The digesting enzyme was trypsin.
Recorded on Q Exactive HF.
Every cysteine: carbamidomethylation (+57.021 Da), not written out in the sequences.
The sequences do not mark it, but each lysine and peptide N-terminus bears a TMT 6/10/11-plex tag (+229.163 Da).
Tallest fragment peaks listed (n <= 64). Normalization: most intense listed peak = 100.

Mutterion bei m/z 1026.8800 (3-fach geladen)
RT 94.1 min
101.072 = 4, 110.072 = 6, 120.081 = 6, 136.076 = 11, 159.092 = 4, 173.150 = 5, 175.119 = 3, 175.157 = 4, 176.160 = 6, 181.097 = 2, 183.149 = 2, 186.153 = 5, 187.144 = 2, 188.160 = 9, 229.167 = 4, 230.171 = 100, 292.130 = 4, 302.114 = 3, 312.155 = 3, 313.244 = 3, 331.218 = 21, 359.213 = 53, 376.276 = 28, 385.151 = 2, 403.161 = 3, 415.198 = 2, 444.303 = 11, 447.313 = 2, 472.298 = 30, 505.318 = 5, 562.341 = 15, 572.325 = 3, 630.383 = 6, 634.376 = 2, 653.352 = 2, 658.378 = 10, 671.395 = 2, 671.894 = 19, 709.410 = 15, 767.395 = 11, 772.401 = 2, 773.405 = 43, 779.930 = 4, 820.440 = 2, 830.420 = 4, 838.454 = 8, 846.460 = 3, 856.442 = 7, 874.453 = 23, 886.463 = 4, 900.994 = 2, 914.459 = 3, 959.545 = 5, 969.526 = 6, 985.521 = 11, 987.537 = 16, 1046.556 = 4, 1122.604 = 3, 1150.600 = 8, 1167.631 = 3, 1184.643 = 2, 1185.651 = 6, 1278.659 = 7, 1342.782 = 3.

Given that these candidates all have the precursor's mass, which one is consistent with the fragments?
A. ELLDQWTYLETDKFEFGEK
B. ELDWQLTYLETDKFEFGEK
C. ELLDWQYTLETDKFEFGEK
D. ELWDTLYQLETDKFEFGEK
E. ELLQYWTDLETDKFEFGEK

D, namely ELWDTLYQLETDKFEFGEK. Number of matched b and y ions: 13 for A, 14 for B, 13 for C, 19 for D and 13 for E.

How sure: firm, 99%
Peak annotations: Imm-Q at 101.072, Imm-F at 120.081, Imm-Y at 136.076, Imm-W at 159.092, cleaved tag at 230.171, internal-YQ at 292.130, internal-WD at 302.114, a1 at 331.218, b1 at 359.213, y1 at 376.276, internal-WDT-H2O at 385.151, internal-WDT at 403.161, internal-LWD at 415.198, a2 at 444.303, b2 at 472.298, y2 at 505.318, y3 at 562.341, a3 at 630.383, internal-KFE at 634.376, b3 at 658.378, y7++ at 671.894, y4 at 709.410, b4 at 773.405, y9++ at 779.930, y5-H2O at 820.440, y5 at 838.454, a5 at 846.460, b5-H2O at 856.442, b5 at 874.453, y11++ at 900.994, a6 at 959.545, b6-H2O at 969.526, y6 at 985.521, b6 at 987.537, y13++ at 1046.556, a7 at 1122.604, b7 at 1150.600, b8 at 1278.659, y7 at 1342.782